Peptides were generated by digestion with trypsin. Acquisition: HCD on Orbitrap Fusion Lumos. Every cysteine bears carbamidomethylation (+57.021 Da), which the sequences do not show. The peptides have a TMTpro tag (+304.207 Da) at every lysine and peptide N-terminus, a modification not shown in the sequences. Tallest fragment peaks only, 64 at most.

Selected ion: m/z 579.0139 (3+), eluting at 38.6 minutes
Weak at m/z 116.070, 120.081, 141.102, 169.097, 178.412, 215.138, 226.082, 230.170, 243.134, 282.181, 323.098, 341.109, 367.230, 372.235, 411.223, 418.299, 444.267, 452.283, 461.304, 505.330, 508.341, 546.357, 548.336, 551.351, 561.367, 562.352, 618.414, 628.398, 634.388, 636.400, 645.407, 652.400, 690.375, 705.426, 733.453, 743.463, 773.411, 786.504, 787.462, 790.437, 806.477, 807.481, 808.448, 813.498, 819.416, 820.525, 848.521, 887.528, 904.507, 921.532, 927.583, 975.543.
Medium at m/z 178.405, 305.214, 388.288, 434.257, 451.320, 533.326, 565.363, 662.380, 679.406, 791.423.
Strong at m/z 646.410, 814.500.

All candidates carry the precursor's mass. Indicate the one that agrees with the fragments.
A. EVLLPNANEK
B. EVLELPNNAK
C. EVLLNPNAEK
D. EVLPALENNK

The peptide is EVLPALENNK (D). Ion matches (b and y): 4 for A, 5 for B, 4 for C and 11 for D.

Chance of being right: 0.99
Annotated peaks: y1 = 451.320 | y2 = 565.363 | y3 = 679.406 | y4 = 808.448 | y5 = 921.532 | b1 = 434.257 | b2 = 533.326 | b3 = 646.410 | b4 = 743.463 | b5 = 814.500 | b6 = 927.583 | y2-NH3 = 548.336 | y3-NH3 = 662.380 | y4-H2O = 790.437 | y4-NH3 = 791.423 | y5-NH3 = 904.507 | y6-NH3 = 975.543 | b3-H2O = 628.398 | a2 = 505.330 | a3 = 618.414 | a5 = 786.504 | int. PA-CO = 141.102 | int. PA = 169.097 | int. LE-CO = 215.138 | int. LE = 243.134 | int. LPA = 282.181 | int. PALE = 411.223 | tag ion = 305.214